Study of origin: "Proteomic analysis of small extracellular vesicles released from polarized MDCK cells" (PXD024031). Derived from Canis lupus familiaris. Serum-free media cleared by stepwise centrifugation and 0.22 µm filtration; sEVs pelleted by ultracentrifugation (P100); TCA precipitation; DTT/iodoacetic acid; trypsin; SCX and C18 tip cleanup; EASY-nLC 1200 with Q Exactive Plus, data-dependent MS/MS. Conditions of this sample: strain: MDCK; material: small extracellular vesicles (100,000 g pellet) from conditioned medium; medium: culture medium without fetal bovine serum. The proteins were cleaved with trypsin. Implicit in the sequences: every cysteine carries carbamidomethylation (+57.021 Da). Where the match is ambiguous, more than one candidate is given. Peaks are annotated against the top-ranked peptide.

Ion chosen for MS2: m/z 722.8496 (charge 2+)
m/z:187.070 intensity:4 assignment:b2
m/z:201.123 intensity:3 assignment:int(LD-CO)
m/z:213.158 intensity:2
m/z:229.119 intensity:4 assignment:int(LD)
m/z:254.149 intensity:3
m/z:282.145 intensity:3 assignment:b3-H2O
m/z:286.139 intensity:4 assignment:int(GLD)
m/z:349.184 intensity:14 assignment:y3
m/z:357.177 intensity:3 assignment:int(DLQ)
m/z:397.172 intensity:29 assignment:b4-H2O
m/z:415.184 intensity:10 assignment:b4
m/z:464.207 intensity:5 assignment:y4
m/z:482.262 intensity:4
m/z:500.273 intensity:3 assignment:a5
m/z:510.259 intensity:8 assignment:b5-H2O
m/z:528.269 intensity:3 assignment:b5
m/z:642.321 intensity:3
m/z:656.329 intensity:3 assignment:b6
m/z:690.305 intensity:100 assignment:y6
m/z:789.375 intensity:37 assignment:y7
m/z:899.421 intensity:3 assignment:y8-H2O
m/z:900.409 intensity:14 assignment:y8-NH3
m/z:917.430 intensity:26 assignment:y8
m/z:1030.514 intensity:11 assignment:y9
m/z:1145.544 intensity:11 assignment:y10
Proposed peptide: EGLDLQVPEDSSR
Chance of being right: 99%
Modifications: none
Elemental formula: C59H97N17O25
Calculated mass: 1443.6842 Da
Bond coverage: 8 of 12
Precursor neutral mass: 1443.685 Da
Stretches of unproven order: E1-G2, P8-E9, S11-R13